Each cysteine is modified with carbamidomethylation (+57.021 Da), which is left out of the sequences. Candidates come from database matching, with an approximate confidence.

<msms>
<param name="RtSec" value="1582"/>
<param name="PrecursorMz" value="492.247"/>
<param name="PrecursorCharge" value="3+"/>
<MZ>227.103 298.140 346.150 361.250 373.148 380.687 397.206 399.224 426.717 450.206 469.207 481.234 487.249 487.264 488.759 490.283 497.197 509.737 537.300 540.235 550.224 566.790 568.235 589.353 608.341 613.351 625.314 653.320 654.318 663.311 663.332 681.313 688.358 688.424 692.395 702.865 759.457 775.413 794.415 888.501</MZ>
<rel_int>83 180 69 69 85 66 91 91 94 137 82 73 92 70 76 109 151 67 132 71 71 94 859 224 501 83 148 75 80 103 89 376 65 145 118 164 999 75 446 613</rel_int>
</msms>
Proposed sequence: HTEEALWADFKK
Probability: 0.90
PTMs: none
Chemical formula: C68H99N17O20
Theoretical neutral mass: 1473.7252 Da
Intensity explained: 40%
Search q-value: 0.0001
Precursor neutral mass: 1473.719 Da
Peak annotations: 373.148 internal-WAD, 497.197 b4, 537.300 y4, 540.235 a5, 550.224 b5-H2O, 568.235 b5, 608.341 y5, 653.320 a6, 663.311 b6-H2O, 681.313 b6, 794.415 y6

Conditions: Biological source: Flavobacterium sp. F52. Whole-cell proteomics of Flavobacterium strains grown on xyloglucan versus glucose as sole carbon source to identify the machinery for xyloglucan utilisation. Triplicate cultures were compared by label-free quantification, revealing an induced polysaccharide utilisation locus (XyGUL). Conditions of this sample: strain: DSM2064 (UW101); material: whole cells; medium: minimal A medium with glucose. Digested with trypsin. Acquisition instrument: Orbitrap Fusion.